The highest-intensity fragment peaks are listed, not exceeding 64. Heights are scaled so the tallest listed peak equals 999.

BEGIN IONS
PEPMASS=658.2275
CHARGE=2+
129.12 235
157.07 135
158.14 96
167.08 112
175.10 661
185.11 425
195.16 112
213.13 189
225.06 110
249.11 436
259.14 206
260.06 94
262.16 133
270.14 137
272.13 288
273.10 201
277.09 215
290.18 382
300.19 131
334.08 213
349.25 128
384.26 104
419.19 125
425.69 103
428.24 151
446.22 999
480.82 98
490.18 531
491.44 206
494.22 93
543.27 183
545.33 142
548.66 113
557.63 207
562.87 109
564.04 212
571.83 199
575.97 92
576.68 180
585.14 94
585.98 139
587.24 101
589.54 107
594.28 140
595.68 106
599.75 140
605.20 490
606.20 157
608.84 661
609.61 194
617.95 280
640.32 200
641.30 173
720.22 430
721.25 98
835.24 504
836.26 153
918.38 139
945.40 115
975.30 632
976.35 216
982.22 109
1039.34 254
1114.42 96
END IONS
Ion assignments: y1 +R 175.10, y2 +D 290.18, y3 +E 419.19, y4 +A 490.18, y5 +D 605.20, y6 +D 720.22, y7 +D 835.24, y8 +M[Oxidation] 982.22, y9 +G 1039.34, b2 +M[Oxidation]E 277.09, b3 +G 334.08, y1-H2O 157.07, y2-H2O 272.13, y5-H2O 587.24, b2-H2O 259.14, a2 249.11, y5 13C 606.20, y6 13C 721.25, y7 13C 836.26
Peptide call: M[Oxidation]EGM[Oxidation]DDDAEDR
Posterior probability: 0.99
Share of listed intensity explained: 39%; Neutral mass: 1314.440 Da; Order not shown by the fragments: M1-E2

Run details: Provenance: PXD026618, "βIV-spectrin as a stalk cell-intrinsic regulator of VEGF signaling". Material from Mus musculus was analysed. Recorded for this sample: material: endothelial cells. The mass spectrometer used for acquisition was Orbitrap Fusion Lumos. Fragment m/z values are accurate only to about 0.5.